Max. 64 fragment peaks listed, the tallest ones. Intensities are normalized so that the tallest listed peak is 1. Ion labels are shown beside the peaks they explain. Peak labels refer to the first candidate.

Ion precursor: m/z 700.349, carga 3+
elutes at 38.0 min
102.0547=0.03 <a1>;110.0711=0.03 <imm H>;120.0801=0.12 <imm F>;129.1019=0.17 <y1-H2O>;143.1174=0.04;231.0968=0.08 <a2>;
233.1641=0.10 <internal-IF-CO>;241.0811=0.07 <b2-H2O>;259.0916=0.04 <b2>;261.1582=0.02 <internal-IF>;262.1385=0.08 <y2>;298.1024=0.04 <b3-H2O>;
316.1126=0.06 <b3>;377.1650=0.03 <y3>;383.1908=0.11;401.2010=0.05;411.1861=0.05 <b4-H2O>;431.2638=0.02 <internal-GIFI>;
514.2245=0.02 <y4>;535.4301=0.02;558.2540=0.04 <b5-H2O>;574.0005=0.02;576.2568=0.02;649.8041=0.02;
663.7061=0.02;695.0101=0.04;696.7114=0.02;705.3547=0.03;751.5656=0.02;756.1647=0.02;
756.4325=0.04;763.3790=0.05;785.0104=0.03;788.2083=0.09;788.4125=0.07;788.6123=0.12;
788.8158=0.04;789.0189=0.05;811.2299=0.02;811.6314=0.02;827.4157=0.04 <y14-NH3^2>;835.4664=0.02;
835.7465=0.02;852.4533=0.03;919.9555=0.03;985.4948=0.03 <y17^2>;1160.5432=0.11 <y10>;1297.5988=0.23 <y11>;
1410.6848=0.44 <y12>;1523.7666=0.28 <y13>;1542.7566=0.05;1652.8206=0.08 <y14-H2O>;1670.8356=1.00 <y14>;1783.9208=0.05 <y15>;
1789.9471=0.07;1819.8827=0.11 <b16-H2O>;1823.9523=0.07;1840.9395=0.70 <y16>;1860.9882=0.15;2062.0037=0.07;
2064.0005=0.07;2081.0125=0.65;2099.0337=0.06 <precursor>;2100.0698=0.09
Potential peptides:
#1 EEGIFILHGNRGVYHDDK	very high, 99%
Molecular formula: C93H139N27O29; Calculated mass: 2098.0232 Da; Intensity explained: 64%; Bond coverage: 11 of 17; Protein match: Glucoside xylosyltransferase 1 (GXYLT1, A0A3Q1LRP0); Taxon: Bos taurus

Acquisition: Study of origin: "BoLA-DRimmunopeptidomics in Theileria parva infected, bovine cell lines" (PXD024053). The analysed material came from Bos taurus. Proteolytic digestion was not part of the sample preparation.